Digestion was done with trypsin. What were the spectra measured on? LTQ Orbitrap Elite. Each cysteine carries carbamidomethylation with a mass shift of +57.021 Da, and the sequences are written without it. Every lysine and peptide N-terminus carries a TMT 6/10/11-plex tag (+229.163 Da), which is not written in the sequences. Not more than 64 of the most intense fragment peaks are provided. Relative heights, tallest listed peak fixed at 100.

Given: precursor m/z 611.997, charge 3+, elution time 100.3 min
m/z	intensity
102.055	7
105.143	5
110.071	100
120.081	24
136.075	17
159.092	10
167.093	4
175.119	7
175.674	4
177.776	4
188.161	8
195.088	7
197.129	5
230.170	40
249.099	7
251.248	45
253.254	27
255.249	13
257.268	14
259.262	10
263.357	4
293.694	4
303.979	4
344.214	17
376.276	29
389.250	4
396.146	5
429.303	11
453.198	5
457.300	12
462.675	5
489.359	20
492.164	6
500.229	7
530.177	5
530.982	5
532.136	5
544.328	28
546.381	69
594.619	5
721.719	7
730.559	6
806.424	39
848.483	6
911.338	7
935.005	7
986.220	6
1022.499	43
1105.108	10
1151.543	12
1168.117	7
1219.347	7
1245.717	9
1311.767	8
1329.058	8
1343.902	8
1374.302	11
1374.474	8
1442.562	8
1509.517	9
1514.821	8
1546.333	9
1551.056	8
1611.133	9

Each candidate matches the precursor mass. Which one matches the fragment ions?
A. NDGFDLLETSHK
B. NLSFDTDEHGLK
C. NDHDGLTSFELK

B, that is, NLSFDTDEHGLK. The b and y ions that match come to 2 for A, 9 for B and 3 for C.

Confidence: 99%
Peak labels:
  110.071 imm(H)
  546.381 y3
  1022.499 b7
  230.170 intact tag
  806.424 b5
  376.276 y1
  544.328 b3
  120.081 imm(F)
  489.359 y2
  344.214 b1
  457.300 b2
  1151.543 b8
  429.303 a2
  102.055 imm(E)
  195.088 HG internal
  167.093 HG-CO internal